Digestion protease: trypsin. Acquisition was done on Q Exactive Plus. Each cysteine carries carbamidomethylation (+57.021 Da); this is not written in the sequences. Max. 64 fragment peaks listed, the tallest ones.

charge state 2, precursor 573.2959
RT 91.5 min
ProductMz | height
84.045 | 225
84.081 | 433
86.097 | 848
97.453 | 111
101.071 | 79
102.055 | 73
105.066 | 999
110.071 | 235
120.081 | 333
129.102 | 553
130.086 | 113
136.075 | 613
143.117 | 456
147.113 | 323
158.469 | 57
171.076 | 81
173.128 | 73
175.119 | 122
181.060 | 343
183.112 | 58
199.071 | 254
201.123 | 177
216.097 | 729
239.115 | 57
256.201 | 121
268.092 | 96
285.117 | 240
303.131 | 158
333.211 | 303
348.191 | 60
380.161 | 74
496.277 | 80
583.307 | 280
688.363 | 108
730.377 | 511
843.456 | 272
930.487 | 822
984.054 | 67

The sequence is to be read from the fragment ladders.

Precursor m/z 573.2959 at 2+ works out to 1144.577 Da neutral mass.

The y ions, taken from the C-terminus, build up from water plus a proton (19.018):
y1 147.113: +128.095 = K
y(n) 333.211: +186.098 = a gap that may be W, or S + V (this step gives no order)
y(n) 496.277: +163.066 = Y
y(n) 583.307: +87.030 = S
y(n) 730.377: +147.070 = F
y(n) 843.456: +113.079 = L/I
y(n) 930.487: +87.031 = S
Mass difference, last y ion to MH+: 215.10 = a gap that may be N + T, or Q + S (this step gives no order)

b series, N-terminal end first, starting from the mass of a proton (1.007):
b2 216.097: +215.090 = a gap that may be N + T, or Q + S (this step gives no order)
b3 303.131: +87.034 = S

Putting the steps together: (215.090 Da)SLFSY(186.098 Da)K. This is not a full sequence. Any L could be I.

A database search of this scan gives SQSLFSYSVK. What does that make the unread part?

Gap 215.090 -> SQ (215.091)
Gap 186.098 -> SV (186.100)
Calculated mass 1144.576 Da; observed 1144.577 Da.

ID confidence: 0.99
Peaks accounted for: 147.113 = y1 | 333.211 = y3 | 496.277 = y4 | 583.307 = y5 | 730.377 = y6 | 843.456 = y7 | 930.487 = y8 | 216.097 = b2 | 303.131 = b3 | 129.102 = y1-H2O | 130.086 = y1-NH3 | 199.071 = b2-NH3 | 285.117 = b3-H2O | 173.128 = int. SL-CO | 183.112 = int. SL-H2O | 201.123 = int. SL | 348.191 = int. SLF | 84.045 = imm Q-NH3 | 84.081 = imm K-NH3 | 86.097 = imm L/I | 101.071 = imm Q | 120.081 = imm F | 136.075 = imm Y